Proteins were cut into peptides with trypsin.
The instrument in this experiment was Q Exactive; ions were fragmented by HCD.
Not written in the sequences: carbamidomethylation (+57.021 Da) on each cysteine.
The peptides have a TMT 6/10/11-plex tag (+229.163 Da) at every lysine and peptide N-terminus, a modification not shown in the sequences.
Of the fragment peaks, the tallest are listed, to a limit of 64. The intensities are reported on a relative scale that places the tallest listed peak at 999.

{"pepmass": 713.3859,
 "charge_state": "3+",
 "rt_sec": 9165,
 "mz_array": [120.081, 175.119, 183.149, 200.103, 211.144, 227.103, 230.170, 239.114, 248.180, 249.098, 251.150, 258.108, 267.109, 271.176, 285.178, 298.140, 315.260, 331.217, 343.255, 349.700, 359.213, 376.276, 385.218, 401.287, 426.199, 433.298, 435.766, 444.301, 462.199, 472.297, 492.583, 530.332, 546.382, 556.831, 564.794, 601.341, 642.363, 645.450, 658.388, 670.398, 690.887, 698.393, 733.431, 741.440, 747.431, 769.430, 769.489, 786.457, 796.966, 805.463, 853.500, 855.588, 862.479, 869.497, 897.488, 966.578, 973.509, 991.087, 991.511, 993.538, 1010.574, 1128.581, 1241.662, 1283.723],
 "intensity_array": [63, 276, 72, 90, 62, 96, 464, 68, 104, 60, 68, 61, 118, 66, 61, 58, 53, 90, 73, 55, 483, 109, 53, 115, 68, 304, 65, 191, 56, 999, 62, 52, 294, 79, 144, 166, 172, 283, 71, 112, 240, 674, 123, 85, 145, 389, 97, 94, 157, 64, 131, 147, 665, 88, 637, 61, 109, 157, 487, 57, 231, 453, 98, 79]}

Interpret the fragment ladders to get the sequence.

The precursor m/z of 713.3859 at charge 3+ translates to a neutral mass of 2137.136 Da.

y series | from C-terminus | start H2O + H+ (19.018):
y1 175.119: +156.101 = R
y3 401.287: +226.168 = a mass that would fit L/I + L/I
y4 530.332: +129.045 = E
y5 658.388: +128.056 = Q
y6 805.463: +147.075 = F
y7 862.479: +57.016 = G
y9 1128.581: +266.102 = maybe E + H; order not shown
y10 1241.662: +113.081 = L/I
Taking the last y ion from MH+ leaves 896.48 = an unread stretch

b series, reading in from the N-terminus, initial value a proton (1.007):
b1 359.213: +358.206 = E with the terminal +229.16
b2 472.297: +113.084 = L/I
b4 698.393: +226.096 = maybe E + P; order not shown
b5 769.430: +71.037 = A
b6 897.488: +128.058 = Q
b7 1010.574: +113.086 = L/I

Together the steps give EL[226.096 Da]AQL[266.102 Da]GFQE[226.168 Da]R, with each open stretch written as its mass. Mass does not tell L from I, so L stands for either.

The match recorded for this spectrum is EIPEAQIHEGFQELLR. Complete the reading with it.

226.096 = PE (calculated 226.095)
266.102 = HE (calculated 266.102)
226.168 = LL (calculated 226.168)
Its calculated mass is 2137.137 Da, and the precursor gives 2137.136.

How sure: high
Annotated peaks: 120.081 [imm(F)], 175.119 [y1], 183.149 [int. IP-28], 200.103 [int. AQ], 211.144 [int. IP], 227.103 [int. PE], 230.170 [cleaved tag], 239.114 [int. HE-28], 249.098 [int. HE-18], 251.150 [int. IH], 258.108 [int. QE], 267.109 [int. HE], 271.176 [y2-17], 298.140 [int. PEA], 331.217 [a1], 359.213 [b1], 401.287 [y3], 426.199 [int. PEAQ], 444.301 [a2], 462.199 [int. EGFQ], 472.297 [b2], 530.332 [y4], 564.794 [y9^2], 658.388 [y5], 670.398 [a4], 698.393 [b4], 741.440 [a5], 769.430 [b5], 805.463 [y6], 862.479 [y7], 869.497 [a6], 897.488 [b6], 973.509 [y8-18], 993.538 [b7-17], 1010.574 [b7], 1128.581 [y9], 1241.662 [y10]